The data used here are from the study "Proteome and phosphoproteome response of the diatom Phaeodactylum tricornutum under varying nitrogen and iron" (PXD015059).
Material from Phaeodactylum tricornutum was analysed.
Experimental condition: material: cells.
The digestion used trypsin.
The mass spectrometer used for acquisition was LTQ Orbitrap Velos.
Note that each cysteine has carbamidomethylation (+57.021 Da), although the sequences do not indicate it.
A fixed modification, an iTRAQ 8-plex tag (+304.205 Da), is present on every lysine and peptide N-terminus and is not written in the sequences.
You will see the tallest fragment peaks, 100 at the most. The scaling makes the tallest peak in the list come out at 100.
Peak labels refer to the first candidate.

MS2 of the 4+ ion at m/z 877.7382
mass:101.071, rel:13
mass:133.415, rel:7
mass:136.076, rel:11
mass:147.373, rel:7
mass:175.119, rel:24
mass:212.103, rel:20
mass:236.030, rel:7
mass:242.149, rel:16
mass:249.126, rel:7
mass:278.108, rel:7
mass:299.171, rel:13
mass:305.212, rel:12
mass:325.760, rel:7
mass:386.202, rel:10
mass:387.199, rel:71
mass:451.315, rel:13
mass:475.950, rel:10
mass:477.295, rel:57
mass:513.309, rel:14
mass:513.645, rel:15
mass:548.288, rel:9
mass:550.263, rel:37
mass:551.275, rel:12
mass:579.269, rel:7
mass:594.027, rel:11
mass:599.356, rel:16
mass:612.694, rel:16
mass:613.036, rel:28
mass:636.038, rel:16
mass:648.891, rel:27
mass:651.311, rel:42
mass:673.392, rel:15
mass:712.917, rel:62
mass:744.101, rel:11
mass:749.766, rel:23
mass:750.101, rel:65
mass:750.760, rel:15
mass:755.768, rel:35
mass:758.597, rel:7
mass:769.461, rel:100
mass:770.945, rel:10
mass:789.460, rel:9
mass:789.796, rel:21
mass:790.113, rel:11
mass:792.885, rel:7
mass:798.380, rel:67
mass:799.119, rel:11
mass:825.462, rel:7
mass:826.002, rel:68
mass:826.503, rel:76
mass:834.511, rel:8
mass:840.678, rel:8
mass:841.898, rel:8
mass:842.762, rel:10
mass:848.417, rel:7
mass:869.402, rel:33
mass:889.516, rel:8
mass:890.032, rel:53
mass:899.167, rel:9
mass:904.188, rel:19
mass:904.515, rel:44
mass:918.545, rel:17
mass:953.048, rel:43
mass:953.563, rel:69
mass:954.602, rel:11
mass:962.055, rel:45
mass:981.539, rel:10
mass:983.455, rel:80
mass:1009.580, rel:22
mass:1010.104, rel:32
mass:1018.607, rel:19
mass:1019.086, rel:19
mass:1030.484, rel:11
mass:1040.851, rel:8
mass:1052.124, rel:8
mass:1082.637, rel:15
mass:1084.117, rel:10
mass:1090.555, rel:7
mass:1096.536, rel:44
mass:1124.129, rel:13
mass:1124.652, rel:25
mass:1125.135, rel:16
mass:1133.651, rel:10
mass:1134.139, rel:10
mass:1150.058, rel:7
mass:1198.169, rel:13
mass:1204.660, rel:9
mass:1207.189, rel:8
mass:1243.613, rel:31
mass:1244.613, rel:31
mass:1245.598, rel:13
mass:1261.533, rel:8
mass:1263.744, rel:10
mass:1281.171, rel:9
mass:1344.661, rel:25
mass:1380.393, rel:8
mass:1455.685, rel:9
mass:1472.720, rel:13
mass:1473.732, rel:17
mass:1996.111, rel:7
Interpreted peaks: 175.119 y1 +R, 387.199 y3 +PD, 550.263 y4 +Y, 651.311 y5 +T, 798.380 y6 +F, 869.402 y7 +A, 983.455 y8 +N, 1096.536 y9 +L, 1243.613 y10 +F, 1344.661 y11 +T, 1472.720 y12 +Q, 477.295 b3^2 +TKD, 599.356 b5^2 +PF, 648.891 b6^2 +V, 712.917 b7^2 +Q, 769.461 b8^2 +L, 826.002 b9^2 +L, 890.032 b10^2 +Q, 918.545 b11^2 +G, 962.055 b12^2 +S, 1018.607 b13^2 +L, 1082.637 b14^2 +Q, 1455.685 y12-17, 953.048 b12-18^2, 953.563 b12-17^2, 1009.580 b13-18^2, 1010.104 b13-17^2, 1124.129 b15-18^2, 1124.652 b15-17^2, 1198.169 b16-17^2, 242.149 internal-QL, 299.171 internal-LQG, 386.202 internal-LQGS, 101.071 immonium Q, 136.076 immonium Y, 305.212 whole tag, 826.503 b9^2 iso1, 1244.613 y10 iso1, 1473.732 y12 iso1
Hits: {"TKDPFVQLLQGSLQTFLNAFTYPDR": "99%"}
Calculated monoisotopic mass: 3506.9023 Da
Precursor error: +6.1 ppm
Intensity explained: 64%
Backbone bonds with an ion: 20 of 24
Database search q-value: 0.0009
Stretches of unproven order: T1-D3, P4-F5, P23-D24